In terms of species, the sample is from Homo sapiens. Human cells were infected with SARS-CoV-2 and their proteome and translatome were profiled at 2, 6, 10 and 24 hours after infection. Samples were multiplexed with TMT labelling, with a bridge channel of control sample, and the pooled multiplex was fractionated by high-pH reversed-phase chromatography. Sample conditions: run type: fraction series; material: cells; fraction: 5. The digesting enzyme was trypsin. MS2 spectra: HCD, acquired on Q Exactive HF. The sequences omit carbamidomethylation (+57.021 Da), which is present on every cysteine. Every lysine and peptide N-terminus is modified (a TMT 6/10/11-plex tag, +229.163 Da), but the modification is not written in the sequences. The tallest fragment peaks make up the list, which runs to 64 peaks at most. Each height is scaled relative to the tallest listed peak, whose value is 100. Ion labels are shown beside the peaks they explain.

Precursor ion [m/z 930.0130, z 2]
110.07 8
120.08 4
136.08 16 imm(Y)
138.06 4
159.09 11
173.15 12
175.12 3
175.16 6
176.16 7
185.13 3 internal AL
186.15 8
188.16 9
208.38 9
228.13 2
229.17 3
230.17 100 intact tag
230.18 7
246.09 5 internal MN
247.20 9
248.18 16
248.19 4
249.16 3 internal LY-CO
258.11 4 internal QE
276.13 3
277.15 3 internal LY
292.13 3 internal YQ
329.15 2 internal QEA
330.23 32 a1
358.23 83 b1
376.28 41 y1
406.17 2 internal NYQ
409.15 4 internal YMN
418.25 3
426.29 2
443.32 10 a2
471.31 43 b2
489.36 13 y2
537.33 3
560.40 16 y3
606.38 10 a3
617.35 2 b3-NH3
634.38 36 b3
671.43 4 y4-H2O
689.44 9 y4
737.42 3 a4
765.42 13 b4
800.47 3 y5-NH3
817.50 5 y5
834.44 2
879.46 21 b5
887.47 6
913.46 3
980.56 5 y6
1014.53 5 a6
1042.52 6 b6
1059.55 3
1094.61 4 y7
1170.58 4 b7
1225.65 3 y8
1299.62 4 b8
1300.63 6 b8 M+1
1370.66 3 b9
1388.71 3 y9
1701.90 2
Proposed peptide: QLYMNYQEALK
Confidence in the match: 99%
PTMs: only the fixed ones
Molecular formula: C79[13C]8H137N17[15N]2O23S
Theoretical neutral mass: 1858.0065 Da
Intensity explained: 78%
Cleavages seen: 10 of 10
Neutral mass: 1858.011 Da